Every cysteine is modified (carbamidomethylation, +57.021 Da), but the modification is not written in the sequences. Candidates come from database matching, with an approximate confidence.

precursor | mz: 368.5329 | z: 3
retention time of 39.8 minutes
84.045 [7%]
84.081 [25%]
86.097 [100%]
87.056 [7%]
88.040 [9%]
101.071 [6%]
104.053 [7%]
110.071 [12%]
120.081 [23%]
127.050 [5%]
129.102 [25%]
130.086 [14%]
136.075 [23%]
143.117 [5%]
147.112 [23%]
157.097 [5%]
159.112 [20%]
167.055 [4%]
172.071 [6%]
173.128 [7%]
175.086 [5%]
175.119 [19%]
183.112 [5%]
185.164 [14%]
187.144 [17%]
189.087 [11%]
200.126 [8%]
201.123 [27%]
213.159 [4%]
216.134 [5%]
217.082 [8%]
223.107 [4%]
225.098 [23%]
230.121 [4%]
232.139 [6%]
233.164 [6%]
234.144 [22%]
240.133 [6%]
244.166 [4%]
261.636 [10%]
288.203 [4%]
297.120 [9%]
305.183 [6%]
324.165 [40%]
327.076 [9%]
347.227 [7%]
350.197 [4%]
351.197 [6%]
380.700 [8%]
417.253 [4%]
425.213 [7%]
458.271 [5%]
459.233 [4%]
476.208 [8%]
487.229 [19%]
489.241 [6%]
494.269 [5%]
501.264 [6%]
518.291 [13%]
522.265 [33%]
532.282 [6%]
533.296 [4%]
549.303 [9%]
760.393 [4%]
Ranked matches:
1. SHVYVGNISK (99%)
PTMs: none
Molecular formula: C49H78N14O15
Calculated monoisotopic mass: 1102.5771 Da
Precursor mass error: -0.2 ppm
Backbone bonds with an ion: 7 of 9
Protein: Little elongation complex subunit 1 (Ice1, E9Q286)
Taxon: Mus musculus
Stretches of unproven order: S1-H2, G6-N7
Peak assignments:
m/z 84.08: immonium K-NH3
m/z 86.10: immonium L/I
m/z 87.06: immonium N
m/z 110.07: immonium H
m/z 129.10: y1-H2O
m/z 130.09: y1-NH3
m/z 136.08: immonium Y
m/z 147.11: y1
m/z 216.13: y2-H2O
m/z 225.10: b2
m/z 234.14: y2
m/z 324.17: b3
m/z 347.23: y3
m/z 459.23: a4
m/z 487.23: b4
m/z 501.26: y5-NH3
m/z 518.29: y5

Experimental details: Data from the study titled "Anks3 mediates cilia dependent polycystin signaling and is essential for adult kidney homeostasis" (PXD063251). The sample comes from Mus musculus. The enzyme used for digestion was trypsin. Run on Q Exactive Plus.